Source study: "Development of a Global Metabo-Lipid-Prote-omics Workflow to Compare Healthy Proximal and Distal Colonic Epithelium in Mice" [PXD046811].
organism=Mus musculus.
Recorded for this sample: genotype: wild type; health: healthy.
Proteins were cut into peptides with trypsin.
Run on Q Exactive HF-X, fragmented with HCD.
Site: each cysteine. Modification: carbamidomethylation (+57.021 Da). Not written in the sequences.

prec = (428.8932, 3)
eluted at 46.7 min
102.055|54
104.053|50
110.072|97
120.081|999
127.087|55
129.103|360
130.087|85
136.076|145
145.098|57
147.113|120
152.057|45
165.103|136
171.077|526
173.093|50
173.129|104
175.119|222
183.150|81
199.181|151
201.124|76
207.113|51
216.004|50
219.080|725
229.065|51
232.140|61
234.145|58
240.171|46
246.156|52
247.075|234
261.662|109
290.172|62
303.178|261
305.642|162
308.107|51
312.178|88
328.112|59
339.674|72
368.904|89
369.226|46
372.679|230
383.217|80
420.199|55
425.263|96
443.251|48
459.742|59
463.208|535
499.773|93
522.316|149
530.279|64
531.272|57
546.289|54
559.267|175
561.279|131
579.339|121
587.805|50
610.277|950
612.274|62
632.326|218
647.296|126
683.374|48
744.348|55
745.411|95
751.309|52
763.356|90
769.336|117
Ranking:
  LRCEFGPLHR, 99%
Elemental formula: C56H89N19O14S; Calculated mass: 1283.6557 Da; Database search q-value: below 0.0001
Peak labels: 102.055 E immonium | 110.072 H immonium | 120.081 F immonium | 127.087 b2-NH3++ | 175.119 y1 | 261.662 y4++ | 290.172 y5++ | 312.178 y2 | 425.263 y3 | 522.316 y4 | 531.272 a4 | 559.267 b4 | 579.339 y5 | 763.356 b6